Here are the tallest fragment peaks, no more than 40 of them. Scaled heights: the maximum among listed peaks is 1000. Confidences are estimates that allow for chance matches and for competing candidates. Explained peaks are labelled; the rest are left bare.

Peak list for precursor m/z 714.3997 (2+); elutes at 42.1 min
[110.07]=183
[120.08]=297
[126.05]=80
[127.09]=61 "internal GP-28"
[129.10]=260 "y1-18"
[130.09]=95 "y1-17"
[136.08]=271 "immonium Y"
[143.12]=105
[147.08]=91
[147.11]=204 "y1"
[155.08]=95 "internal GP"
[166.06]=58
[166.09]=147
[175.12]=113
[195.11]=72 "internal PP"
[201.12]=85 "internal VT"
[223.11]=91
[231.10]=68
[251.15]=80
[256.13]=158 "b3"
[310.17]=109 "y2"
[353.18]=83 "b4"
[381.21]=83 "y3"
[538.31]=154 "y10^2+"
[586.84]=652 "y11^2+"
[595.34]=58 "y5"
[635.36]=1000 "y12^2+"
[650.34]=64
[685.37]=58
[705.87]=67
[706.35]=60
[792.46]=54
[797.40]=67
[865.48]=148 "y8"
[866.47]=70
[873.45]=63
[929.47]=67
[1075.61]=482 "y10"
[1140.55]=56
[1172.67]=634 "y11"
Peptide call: TGPPPIGNVTIAYK
Probability correct: 0.99
Runners-up: none
Modified residues: none | Chemical formula: C66H106N16O19 | Calculated monoisotopic mass: 1426.7820 Da | Intensity explained: 71% | Bond coverage: 8 of 13 | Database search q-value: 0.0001 | Neutral mass: 1426.785 Da | Residues the ladder does not order: T1-G2, P5-I6, G7-V9, T10-I11

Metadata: The sample was taken from Scophthalmus maximus. The sample: material: liver lipid droplets; time: 48 hours post-injection; treatment: PBS injection (control). enzyme=trypsin. Instrument = Q Exactive HF; fragmentation = HCD.